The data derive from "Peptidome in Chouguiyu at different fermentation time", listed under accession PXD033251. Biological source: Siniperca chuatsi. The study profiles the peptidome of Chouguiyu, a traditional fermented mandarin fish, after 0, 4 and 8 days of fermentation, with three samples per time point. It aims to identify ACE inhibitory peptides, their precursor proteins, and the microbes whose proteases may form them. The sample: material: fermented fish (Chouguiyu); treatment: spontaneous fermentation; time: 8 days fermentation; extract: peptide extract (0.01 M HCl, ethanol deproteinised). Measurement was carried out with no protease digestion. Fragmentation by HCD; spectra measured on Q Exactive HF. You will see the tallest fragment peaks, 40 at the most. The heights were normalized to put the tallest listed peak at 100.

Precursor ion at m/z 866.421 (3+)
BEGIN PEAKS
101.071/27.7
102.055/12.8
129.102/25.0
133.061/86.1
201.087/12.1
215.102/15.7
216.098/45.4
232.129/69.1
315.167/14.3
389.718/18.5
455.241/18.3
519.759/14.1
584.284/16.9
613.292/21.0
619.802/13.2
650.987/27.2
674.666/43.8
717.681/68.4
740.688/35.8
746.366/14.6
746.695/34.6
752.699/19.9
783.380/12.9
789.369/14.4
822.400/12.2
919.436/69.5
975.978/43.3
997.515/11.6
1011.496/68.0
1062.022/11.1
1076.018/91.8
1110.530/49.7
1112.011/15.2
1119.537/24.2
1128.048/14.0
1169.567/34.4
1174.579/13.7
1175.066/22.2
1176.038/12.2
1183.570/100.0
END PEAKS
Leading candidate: RKVQHEMEEAQERADIAESQVN, 0.99
Mods: none
Explained intensity: 64%
Backbone bonds with an ion: 12 of 21
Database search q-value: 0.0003
Precursor neutral mass: 2596.241 Da
Order not fixed by the main ion series: R1-E6, Q11-D15
Fragment matches:
101.071,imm Q
102.055,imm E
133.061,y1
201.087,EA internal
215.102,y2-NH3
216.098,SQ internal
232.129,y2
315.167,SQV internal
389.718,b6^2
455.241,b7^2
519.759,b8^2
584.284,b9^2
619.802,b10^2
919.436,b15^2
975.978,b16^2
1011.496,b17^2
1076.018,b18^2
1110.530,b19-H2O^2
1119.537,b19^2
1183.570,b20^2